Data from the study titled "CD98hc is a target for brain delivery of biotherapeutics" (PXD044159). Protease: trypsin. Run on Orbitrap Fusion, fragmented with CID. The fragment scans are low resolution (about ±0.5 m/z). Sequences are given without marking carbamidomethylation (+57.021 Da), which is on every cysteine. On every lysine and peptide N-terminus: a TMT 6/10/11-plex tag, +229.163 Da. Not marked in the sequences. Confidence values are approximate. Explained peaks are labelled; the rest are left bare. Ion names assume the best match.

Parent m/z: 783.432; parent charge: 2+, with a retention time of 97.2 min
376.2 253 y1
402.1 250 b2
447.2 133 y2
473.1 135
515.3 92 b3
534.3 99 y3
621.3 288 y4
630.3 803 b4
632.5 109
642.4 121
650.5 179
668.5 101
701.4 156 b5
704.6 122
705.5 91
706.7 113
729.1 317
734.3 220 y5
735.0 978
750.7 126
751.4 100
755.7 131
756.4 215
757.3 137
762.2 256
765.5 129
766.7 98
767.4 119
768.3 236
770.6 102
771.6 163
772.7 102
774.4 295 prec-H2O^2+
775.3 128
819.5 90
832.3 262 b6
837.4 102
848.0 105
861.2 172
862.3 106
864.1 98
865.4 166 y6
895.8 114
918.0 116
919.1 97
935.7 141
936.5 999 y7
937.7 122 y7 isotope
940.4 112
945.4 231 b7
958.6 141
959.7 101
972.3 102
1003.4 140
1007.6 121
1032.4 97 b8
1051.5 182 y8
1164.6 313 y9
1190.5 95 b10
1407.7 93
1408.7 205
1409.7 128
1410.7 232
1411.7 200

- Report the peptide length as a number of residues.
  11 residues in total.

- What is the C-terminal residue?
  It is lysine (K).

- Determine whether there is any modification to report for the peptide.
  Modifications to report: none.

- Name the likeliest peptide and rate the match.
  GDIDAMISSAK
Certainty: 99%
Other candidates: -

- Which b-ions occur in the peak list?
  b2, b3, b4, b5, b6, b7, b8 and b10.

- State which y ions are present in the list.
  y1, y2, y3, y4, y5, y6, y7, y8 and y9.